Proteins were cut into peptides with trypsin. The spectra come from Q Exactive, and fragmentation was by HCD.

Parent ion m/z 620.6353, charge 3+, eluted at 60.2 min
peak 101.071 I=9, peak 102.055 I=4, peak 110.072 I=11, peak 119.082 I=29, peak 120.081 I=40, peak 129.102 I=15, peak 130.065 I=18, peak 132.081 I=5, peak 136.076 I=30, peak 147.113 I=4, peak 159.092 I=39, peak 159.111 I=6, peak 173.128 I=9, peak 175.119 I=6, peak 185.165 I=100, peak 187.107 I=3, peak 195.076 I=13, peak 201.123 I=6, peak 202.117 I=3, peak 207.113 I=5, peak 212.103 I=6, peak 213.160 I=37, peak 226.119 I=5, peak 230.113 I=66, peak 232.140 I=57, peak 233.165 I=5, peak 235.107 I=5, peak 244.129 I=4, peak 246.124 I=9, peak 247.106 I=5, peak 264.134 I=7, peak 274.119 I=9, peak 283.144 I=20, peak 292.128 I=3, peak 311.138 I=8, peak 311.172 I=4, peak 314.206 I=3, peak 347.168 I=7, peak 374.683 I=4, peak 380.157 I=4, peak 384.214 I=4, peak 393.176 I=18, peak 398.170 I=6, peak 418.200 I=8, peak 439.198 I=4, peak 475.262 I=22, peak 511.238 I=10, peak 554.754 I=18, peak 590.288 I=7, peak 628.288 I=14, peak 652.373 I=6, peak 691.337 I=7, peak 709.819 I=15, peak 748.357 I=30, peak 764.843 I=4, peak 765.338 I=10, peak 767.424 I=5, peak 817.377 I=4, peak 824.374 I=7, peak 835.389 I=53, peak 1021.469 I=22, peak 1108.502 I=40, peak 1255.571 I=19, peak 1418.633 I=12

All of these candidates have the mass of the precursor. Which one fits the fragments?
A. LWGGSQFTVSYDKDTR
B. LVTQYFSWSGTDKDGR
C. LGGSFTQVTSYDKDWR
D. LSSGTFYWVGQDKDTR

B
b and y ion matches: 1 for A, 21 for B, 2 for C and 2 for D.

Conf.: near certain, 99%
Labelled peaks: 175.119 y1 +R; 232.140 y2 +G; 347.168 y3 +D; 475.262 y4 +K; 590.288 y5 +D; 691.337 y6 +T; 748.357 y7 +G; 374.683 y7^2; 835.389 y8 +S; 418.200 y8^2; 1021.469 y9 +W; 511.238 y9^2; 1108.502 y10 +S; 554.754 y10^2; 1255.571 y11 +F; 628.288 y11^2; 1418.633 y12 +Y; 709.819 y12^2; 824.374 y14^2 +TQ; 213.160 b2 +LV; 314.206 b3 +T; 817.377 y8-H2O; 764.843 y13-H2O^2; 765.338 y13-NH3^2; 185.165 a2; 173.128 internal VT-CO; 201.123 internal VT; 202.117 internal TQ-CO; 207.113 internal FS-CO; 212.103 internal TQ-H2O; 230.113 internal TQ; 235.107 internal FS; 244.129 internal DK; 246.124 internal SW-CO; 264.134 internal QY-CO; 274.119 internal SW; 283.144 internal YF-CO; 292.128 internal QY; 311.138 internal YF; 393.176 internal TQY; 398.170 internal YFS; 439.198 internal QYF; 101.071 imm(Q); 120.081 imm(F); 136.076 imm(Y); 159.092 imm(W)